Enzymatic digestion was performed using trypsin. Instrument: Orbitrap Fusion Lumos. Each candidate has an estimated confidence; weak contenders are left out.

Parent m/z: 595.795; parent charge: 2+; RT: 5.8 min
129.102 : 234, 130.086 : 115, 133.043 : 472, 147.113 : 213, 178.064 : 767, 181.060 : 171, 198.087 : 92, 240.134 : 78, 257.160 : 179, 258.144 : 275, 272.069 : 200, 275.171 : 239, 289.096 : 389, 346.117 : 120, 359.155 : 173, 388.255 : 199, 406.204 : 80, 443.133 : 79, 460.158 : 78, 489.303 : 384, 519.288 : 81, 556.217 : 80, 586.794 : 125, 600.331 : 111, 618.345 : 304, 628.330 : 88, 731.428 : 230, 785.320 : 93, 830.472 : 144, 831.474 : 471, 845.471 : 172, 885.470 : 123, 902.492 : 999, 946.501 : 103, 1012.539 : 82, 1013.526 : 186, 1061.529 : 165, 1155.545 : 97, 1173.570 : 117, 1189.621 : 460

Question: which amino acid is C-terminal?
K = lysine.

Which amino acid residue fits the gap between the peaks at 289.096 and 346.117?
Observed 57.021, residue mass 57.021, matched to glycine (G).

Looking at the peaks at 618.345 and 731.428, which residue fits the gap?
The interval measures 113.083 and matches leucine or isoleucine (L/I), residue mass 113.084.

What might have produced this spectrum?
C[+57.0215]QGNLETLQK
Estimated confidence: 0.99

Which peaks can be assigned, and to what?
y1-18 129.102; y1-17 130.086; a1 133.043; y1 147.113; y2-18 257.160; y2-17 258.144; b2-17 272.069; y2 275.171; b2 289.096; b3 346.117; y3 388.255; b4-17 443.133; b4 460.158; y4 489.303; b5-17 556.217; parent-18^2+ 586.794; y5-18 600.331; y5 618.345; y6 731.428; b7-18 785.320; y7 845.471; y8-17 885.470; y8 902.492; y9-18 1012.539; y9-17 1013.526